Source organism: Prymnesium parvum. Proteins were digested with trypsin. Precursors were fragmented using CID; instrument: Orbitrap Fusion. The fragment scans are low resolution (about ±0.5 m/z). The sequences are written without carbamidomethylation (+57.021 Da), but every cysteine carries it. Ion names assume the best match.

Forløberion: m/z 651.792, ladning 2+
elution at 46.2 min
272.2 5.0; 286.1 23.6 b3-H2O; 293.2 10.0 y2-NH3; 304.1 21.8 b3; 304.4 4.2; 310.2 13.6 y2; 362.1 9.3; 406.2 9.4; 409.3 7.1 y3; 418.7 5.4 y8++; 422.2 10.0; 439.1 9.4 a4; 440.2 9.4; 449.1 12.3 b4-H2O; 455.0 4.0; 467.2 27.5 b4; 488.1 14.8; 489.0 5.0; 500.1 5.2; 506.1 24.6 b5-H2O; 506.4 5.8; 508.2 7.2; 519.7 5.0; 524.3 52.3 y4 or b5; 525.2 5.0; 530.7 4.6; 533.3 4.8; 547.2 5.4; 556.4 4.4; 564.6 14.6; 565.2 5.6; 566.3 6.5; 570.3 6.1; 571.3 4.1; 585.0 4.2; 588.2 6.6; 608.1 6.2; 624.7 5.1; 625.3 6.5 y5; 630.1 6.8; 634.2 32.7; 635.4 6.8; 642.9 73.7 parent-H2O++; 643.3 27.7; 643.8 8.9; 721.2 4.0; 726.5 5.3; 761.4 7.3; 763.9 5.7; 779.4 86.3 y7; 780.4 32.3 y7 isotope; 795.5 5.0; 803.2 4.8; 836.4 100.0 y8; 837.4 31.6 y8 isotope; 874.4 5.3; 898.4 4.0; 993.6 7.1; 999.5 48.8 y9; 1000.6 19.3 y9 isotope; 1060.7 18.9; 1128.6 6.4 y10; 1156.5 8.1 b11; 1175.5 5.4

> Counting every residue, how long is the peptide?
The peptide has 12 residues.

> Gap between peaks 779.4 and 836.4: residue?
The observed gap, 57.0, agrees with the residue mass of glycine (G), 57.0.

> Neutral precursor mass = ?
Computed: 1301.569 Da. Method: (m/z − 1.00728) × 2.

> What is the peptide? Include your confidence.
SSEYGPGTDVYK, high, 99%